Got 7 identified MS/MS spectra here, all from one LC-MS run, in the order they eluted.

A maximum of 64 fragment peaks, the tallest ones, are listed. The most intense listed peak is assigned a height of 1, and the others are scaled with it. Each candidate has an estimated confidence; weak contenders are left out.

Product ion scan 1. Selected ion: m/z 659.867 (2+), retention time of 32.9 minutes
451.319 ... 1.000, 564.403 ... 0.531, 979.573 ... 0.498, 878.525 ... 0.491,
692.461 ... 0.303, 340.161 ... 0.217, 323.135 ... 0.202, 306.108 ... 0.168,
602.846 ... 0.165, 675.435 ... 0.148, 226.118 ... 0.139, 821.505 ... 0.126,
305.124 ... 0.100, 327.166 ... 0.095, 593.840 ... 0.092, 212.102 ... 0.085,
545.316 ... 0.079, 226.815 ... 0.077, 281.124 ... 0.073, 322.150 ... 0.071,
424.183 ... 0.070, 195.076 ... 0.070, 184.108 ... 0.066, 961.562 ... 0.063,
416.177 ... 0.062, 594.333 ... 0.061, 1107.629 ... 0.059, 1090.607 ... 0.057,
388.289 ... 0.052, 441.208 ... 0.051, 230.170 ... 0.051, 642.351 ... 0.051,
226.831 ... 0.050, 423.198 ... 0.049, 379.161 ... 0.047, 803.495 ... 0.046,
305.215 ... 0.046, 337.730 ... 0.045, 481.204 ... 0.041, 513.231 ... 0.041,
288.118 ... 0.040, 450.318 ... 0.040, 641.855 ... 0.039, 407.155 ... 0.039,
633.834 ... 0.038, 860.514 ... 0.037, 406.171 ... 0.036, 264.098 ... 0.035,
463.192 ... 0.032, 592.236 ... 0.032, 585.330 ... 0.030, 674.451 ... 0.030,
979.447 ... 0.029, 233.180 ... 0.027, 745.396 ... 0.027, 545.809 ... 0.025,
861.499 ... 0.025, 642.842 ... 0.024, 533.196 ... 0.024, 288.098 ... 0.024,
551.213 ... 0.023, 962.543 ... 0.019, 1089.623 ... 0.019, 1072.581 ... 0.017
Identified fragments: y1 +K[TMTpro] 451.32, y2 +I 564.40, y3 +Q 692.46, y4 +E 821.51, y5 +G 878.53, y6 +T 979.57, y7 +Q 1107.63, y8^2 +P 602.85, b2 +NP 212.10, b3 +Q 340.16, b4 +T 441.21, y3-H2O 674.45, y3-NH3 675.44, y4-H2O 803.50, y5-H2O 860.51, y5-NH3 861.50, y6-H2O 961.56, y6-NH3 962.54, y7-H2O 1089.62, y7-NH3 1090.61, y7-H2O^2 545.32, y7-NH3^2 545.81, y8-H2O^2 593.84, y8-NH3^2 594.33, b2-NH3 195.08, b3-H2O 322.15, b3-NH3 323.14, b4-H2O 423.20, b4-NH3 424.18, b5-NH3 481.20, a2 184.11, PQ internal 226.12, TGE internal 288.12, PQT internal 327.17, QTGE internal 416.18, PQTGE internal 513.23, whole tag 305.22
Top hit: NPQTGEQIK[TMTpro] 99%
Backbone bonds with an ion: 8 of 8 | Protein match: Integration host factor subunit alpha (ihfA, Q6MMJ0) | Neutral mass: 1317.719 Da

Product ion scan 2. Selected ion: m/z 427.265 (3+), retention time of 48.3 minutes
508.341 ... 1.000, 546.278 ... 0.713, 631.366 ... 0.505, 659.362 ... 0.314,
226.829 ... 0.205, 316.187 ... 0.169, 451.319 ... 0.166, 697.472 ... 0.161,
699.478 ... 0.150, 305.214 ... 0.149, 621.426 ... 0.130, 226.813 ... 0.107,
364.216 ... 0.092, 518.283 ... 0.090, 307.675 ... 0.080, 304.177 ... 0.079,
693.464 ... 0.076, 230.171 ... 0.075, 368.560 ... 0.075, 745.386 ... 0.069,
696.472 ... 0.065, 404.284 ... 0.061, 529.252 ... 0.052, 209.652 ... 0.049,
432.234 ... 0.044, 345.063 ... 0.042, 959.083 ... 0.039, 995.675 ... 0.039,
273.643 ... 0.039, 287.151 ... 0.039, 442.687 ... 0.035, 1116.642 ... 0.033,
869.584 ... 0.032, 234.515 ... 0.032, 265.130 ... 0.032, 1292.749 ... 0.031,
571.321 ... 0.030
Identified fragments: y1 +K[TMTpro] 451.32, y2 +G 508.34, y3 +L 621.43, b2 +FR 304.18, b3 +Q 432.23, b4 +N 546.28, b4^2 273.64, b5 +L 659.36, b2-NH3 287.15, b4-NH3 529.25, b4-NH3^2 265.13, a4 518.28, a5 631.37, whole tag 305.21
Top hit: FRQNLLGK[TMTpro] 99%
Backbone bonds with an ion: 6 of 7 | Protein match: DNA-directed RNA polymerase subunit beta' (rpoC, Q6MJ10) | Neutral mass: 1278.773 Da

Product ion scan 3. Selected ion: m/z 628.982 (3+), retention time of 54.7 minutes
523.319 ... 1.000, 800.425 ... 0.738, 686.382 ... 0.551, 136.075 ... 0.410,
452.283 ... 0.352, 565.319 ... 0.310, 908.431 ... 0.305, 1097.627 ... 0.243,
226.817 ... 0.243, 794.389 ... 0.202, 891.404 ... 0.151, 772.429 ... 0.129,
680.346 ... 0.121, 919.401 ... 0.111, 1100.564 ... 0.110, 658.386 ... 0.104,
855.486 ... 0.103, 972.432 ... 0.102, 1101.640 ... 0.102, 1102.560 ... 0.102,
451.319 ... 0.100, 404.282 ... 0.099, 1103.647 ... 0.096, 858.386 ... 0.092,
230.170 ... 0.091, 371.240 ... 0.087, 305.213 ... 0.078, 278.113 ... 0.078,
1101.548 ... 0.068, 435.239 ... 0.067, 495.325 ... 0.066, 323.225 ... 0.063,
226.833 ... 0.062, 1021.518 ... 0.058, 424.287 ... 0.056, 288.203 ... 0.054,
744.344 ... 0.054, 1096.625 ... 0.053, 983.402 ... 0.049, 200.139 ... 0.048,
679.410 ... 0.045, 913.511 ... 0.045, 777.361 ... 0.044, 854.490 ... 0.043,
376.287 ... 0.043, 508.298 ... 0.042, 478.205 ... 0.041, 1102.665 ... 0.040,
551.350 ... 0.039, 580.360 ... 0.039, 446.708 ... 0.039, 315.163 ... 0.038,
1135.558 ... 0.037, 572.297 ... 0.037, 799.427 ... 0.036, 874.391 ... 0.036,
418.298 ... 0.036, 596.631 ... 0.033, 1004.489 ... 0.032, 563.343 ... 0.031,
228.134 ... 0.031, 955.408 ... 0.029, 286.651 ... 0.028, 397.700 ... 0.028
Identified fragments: y2 +LR 288.20, y3 +M[Oxidation] 435.24, y4 +H 572.30, y4^2 286.65, y5^2 +G 315.16, y6 +N[Deamidated] 744.34, y7 +N 858.39, y8 +N 972.43, b1 +[TMTpro]-F 452.28, b2 +A 523.32, b3 +Y 686.38, b4 +N 800.43, b5 +I 913.51, y3-CH4SO 371.24, y4-CH4SO 508.30, y5-CH4SO 565.32, y6-CH4SO 680.35, y7-CH4SO 794.39, y8-CH4SO 908.43, y8-NH3 955.41, y8-NH3^2 478.21, y9-CH4SO 1021.52, y10-CH4SO 1135.56, a1 424.29, a2 495.33, a3 658.39, a4 772.43, NI-CO internal 200.14, NI internal 228.13, YN internal 278.11, Imm-Y 136.08, whole tag 305.21
Top hit: [TMTpro]-FAYNINNN[Deamidated]GHM[Oxidation]LR 98%
Backbone bonds with an ion: 11 of 12 | Neutral mass: 1883.924 Da

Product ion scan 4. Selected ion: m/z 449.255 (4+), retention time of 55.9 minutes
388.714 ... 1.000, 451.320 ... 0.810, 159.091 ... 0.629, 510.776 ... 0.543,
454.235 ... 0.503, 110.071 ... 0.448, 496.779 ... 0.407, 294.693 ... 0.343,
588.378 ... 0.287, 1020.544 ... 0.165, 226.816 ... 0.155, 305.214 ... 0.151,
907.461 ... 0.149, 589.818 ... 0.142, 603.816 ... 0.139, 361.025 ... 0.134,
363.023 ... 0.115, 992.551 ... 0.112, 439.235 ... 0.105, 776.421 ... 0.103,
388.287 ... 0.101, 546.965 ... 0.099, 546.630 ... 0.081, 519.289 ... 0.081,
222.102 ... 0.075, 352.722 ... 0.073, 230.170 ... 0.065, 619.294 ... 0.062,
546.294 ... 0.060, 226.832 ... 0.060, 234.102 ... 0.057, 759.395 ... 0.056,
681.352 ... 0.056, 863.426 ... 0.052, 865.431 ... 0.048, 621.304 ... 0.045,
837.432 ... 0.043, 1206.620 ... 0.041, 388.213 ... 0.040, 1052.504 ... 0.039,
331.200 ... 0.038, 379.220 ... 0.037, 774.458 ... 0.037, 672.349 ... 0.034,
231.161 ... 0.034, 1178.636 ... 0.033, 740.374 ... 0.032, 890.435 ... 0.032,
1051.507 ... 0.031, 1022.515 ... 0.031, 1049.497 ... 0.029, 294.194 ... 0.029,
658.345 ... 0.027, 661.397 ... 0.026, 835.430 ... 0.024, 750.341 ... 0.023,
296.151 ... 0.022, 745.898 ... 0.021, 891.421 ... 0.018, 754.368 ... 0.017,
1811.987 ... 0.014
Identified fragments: y1 +K[TMTpro] 451.32, y2 +H 588.38, y2^2 294.69, y3 +W 774.46, b1^2 +[TMTpro]-R 231.16, b3 +AE 661.40, b3^2 331.20, b4 +N[Deamidated] 776.42, b4^2 388.71, b5 +M 907.46, b5^2 454.24, b6 +L 1020.54, b6^2 510.78, b7 +W 1206.62, b7^2 603.82, b8^2 +H 672.35, y3-NH3^2 379.22, y8-H2O^2 658.35, b4-NH3 759.40, b5-NH3 890.44, a6 992.55, a7 1178.64, Imm-H 110.07, Imm-W 159.09, whole tag 305.21
Top hit: [TMTpro]-RAEN[Deamidated]MLWHK[TMTpro] 99%
Backbone bonds with an ion: 7 of 8 | Neutral mass: 1792.991 Da

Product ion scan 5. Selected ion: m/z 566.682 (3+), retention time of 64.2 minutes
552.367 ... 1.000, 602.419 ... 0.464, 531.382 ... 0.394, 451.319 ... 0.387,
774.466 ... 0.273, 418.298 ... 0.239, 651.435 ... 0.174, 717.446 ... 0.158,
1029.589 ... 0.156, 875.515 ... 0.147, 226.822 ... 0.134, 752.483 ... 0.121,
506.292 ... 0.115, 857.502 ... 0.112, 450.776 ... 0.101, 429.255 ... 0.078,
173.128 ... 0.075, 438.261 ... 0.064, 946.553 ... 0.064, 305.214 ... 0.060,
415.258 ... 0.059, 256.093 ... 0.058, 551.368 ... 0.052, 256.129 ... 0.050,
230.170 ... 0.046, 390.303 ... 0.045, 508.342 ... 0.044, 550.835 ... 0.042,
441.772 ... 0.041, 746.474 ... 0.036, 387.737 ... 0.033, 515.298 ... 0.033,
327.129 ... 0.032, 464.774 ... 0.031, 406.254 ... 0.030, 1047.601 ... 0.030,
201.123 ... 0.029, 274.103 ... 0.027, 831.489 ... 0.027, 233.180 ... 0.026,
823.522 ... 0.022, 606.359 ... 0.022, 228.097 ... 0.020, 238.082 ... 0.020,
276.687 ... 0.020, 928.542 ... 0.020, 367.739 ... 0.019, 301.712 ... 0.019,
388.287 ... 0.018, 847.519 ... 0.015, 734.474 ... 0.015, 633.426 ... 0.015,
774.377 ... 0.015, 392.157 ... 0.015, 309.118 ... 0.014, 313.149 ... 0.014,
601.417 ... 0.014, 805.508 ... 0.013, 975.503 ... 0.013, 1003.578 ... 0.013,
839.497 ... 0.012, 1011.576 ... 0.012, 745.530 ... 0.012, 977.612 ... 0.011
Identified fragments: y1 +K[TMTpro] 451.32, y2 +T 552.37, y2^2 276.69, y3 +V 651.44, y4 +T 752.48, y5 +A 823.52, b1 +[TMTpro]-L 418.30, b2 +L 531.38, b3 +A 602.42, b4 +N[Deamidated] 717.45, b5 +G 774.47, b6 +T 875.52, b7 +A 946.55, b8 +T 1047.60, y3-H2O 633.43, y4-H2O 734.47, y4-H2O^2 367.74, y5-H2O 805.51, b6-H2O 857.50, b7-H2O 928.54, b8-H2O 1029.59, a1 390.30, a5 746.47, a6 847.52, TV-CO internal 173.13, TV internal 201.12, N[Deamidated]GT-H2O internal 256.09, N[Deamidated]GT internal 274.10, whole tag 305.21
Top hit: [TMTpro]-LLAN[Deamidated]GTATVTK[TMTpro] 99%
Backbone bonds with an ion: 10 of 10 | Protein match: Uncharacterized protein (Bd2443, Q6MKF1) | Neutral mass: 1697.024 Da

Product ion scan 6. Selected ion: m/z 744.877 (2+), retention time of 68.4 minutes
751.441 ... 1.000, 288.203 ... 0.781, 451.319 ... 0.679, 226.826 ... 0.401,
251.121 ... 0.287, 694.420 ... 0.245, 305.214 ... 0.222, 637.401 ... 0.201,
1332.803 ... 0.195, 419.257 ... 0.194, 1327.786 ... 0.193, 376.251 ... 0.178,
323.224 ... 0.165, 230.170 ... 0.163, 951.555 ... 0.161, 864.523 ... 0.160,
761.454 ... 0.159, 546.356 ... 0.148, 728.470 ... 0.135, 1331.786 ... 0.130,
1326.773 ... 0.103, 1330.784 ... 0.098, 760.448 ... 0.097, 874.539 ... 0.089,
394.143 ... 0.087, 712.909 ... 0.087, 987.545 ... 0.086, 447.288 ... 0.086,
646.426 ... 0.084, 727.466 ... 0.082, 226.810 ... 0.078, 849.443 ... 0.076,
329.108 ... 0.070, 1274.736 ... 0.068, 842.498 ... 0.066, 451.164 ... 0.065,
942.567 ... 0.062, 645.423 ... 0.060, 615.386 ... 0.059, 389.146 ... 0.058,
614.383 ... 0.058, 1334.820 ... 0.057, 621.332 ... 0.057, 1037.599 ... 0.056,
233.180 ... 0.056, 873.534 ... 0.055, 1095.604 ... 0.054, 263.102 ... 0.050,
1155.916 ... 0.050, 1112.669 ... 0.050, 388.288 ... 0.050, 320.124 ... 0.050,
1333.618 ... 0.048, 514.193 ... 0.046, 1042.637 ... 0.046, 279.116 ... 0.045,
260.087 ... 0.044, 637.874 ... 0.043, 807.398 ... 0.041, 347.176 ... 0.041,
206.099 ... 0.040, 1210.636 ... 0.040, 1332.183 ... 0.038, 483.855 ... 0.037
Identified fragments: y1 +K[TMTpro] 451.32, y2 +W 637.40, y3 +G 694.42, y4 +G 751.44, y5 +I 864.52, y6 +S 951.56, y8 +GS 1095.60, y9 +D 1210.64, b2 +MF 279.12, b3 +D 394.14, b4 +G 451.16, a2 251.12, DGS internal 260.09, FDG internal 320.12, whole tag 305.21
Top hit: MFDGSSIGGWK[TMTpro] 99%
Backbone bonds with an ion: 9 of 10 | Neutral mass: 1487.739 Da

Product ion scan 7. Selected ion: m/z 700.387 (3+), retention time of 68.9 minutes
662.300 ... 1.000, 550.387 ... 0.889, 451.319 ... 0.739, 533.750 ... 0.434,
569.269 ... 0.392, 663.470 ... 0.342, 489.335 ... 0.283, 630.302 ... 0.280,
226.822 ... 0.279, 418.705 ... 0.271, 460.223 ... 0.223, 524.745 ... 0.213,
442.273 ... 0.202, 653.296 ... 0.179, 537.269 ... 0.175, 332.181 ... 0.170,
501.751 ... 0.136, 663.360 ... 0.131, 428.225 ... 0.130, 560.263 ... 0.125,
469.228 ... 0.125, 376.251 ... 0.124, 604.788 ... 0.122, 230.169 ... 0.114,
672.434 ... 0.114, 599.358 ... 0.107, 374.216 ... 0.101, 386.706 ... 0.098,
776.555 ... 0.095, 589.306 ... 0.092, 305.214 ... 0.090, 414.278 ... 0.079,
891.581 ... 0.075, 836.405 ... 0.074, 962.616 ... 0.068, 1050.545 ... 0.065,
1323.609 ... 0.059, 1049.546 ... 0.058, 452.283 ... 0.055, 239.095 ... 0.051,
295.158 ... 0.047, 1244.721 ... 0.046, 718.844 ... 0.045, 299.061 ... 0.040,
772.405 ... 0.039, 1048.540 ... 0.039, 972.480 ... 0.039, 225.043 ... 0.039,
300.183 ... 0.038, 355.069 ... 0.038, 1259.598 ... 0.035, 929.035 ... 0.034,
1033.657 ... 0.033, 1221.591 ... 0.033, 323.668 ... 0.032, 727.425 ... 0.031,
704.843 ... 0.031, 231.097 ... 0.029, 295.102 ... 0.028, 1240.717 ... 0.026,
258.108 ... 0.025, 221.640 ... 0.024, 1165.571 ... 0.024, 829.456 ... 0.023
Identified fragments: y1 +K[TMTpro] 451.32, y2 +V 550.39, y3 +I 663.47, y4 +L 776.56, y5 +D 891.58, y6 +A 962.62, y7 +A 1033.66, b1 +[TMTpro]-H 442.27, b1^2 221.64, b2 +M[Oxidation] 589.31, b2^2 295.16, b3^2 +G 323.67, b4 +W[Trp->Kynurenin] 836.41, b4^2 418.71, b5^2 +T 469.23, b6^2 +E 533.75, b7^2 +A 569.27, b8^2 +A 604.79, b9^2 +D 662.30, b10^2 +L 718.84, b4-CH4SO 772.41, b5-H2O^2 460.22, b6-H2O^2 524.75, b7-H2O^2 560.26, b9-CH4SO 1259.60, b9-H2O^2 653.30, a1 414.28, TE internal 231.10, AAD internal 258.11, whole tag 305.21
Top hit: [TMTpro]-HM[Oxidation]GW[Trp->Kynurenin]TEAADLIVK[TMTpro] 90%
Backbone bonds with an ion: 12 of 12 | Neutral mass: 2098.139 Da

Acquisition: Peptides were generated by digestion with trypsin. Acquisition instrument: Orbitrap Fusion Lumos.